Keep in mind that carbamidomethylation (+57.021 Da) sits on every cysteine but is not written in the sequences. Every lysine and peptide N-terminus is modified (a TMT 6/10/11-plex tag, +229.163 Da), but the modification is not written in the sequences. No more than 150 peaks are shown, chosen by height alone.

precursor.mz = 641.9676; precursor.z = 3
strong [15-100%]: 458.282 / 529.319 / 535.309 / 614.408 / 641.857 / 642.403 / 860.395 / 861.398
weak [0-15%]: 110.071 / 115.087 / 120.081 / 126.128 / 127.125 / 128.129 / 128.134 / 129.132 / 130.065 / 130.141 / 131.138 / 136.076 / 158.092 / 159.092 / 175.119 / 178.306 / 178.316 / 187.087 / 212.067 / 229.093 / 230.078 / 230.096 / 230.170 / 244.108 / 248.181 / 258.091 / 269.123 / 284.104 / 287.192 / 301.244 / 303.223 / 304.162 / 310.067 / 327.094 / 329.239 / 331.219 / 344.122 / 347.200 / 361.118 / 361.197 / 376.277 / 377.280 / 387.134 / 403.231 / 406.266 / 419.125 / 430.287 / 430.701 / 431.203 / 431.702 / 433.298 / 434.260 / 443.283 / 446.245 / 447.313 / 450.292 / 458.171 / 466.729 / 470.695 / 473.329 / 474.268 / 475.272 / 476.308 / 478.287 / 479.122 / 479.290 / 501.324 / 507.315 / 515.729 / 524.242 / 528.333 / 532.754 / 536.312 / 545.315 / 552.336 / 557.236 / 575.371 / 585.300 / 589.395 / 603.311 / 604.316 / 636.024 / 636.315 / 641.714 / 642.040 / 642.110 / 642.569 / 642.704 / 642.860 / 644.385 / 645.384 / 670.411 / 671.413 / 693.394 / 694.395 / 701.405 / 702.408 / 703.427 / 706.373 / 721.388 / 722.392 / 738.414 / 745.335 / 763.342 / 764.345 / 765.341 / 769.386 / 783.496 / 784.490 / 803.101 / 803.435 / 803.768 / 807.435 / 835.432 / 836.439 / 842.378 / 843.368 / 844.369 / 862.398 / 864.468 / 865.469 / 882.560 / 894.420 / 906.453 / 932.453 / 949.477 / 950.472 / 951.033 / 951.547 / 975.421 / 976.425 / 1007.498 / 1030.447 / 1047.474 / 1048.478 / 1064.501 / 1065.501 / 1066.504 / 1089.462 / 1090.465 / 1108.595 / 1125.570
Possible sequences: {"TFGWNNDPCEAVER": "almost certain"}
PTMs: only the fixed ones; Formula: C80[13C]4H123N22[15N]O27S; Calculated monoisotopic mass: 1922.8784 Da; Precursor error: +1.3 ppm; Explained intensity: 46%; Bonds covered: 13 of 13; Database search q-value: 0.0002; Measured neutral mass: 1922.881 Da
Matched peaks: y1 at 175.119; y2 at 304.162; y3 at 403.231; y4 at 474.268; y5 at 603.311; y6 at 763.342; y7 at 860.395; y7^2 at 430.701; y8 at 975.421; y9 at 1089.462; b1 at 331.219; b2 at 478.287; b3 at 535.309; b4 at 721.388; b5 at 835.432; b6 at 949.477; b7 at 1064.501; y1-NH3 at 158.092; y5-H2O at 585.300; y6-H2O at 745.335; y7-H2O at 842.378; y7-NH3 at 843.368; b6-NH3 at 932.453; b7-NH3 at 1047.474; a1 at 303.223; a2 at 450.292; a3 at 507.315; a4 at 693.394; a5 at 807.435; int. NND at 344.122; int. CEA at 361.118; int. PCE at 387.134; int. PCEA at 458.171; int. PCEAV at 557.236; F immonium at 120.081; W immonium at 159.092; tag ion at 230.170; tag reporter at 126.128; tag reporter at 127.125; tag reporter at 128.129; tag reporter at 128.134; tag reporter at 129.132; tag reporter at 130.141; tag reporter at 131.138; y7^2+i at 431.203; y7^2+2i at 431.702; y4+i at 475.272; b2+i at 479.290; b3+i at 536.312; y5+i at 604.316; a4+i at 694.395; b4+i at 722.392; y6+i at 764.345; b5+i at 836.439; y7-NH3+i at 844.369; y7+i at 861.398; y7+2i at 862.398; b6+i at 950.472; y8+i at 976.425; b7-NH3+i at 1048.478; b7+i at 1065.501; b7+2i at 1066.504; y9+i at 1090.465

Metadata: The sample derives from Arabidopsis thaliana. Protease for the digest: trypsin. Instrument and fragmentation method: Orbitrap Fusion Lumos, HCD.